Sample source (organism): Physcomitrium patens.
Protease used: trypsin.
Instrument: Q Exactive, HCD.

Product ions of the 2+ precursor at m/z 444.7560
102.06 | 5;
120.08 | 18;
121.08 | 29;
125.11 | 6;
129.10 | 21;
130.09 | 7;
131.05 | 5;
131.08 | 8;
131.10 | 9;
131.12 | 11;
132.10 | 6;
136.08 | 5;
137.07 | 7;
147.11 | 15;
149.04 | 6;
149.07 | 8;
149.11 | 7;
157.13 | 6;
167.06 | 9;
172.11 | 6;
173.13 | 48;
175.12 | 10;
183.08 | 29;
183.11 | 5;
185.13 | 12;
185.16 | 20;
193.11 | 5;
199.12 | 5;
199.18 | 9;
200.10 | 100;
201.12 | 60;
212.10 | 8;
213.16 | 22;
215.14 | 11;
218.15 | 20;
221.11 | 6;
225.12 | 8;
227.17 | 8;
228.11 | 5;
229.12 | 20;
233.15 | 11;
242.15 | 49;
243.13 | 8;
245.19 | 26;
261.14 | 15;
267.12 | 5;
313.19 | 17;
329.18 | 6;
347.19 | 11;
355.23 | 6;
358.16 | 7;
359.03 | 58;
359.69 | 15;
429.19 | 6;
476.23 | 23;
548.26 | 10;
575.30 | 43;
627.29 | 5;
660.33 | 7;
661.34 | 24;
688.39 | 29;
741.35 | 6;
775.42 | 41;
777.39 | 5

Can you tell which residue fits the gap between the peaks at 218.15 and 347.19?
Here the gap is 129.04, a match for glutamate (E) with its residue mass of 129.04.

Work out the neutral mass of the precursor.
887.497 Da = 2 × (m/z − 1.00728).

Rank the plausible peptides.
1. LSIVEEAK (almost certain)

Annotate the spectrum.
102.06: Imm-E; 129.10: y1-H2O; 130.09: y1-NH3; 147.11: y1; 173.13: a2; 183.11: b2-H2O; 201.12: b2; 218.15: y2; 329.18: y3-H2O; 347.19: y3; 358.16: VEE internal; 429.19: VEEA internal; 476.23: y4; 575.30: y5; 688.39: y6; 775.42: y7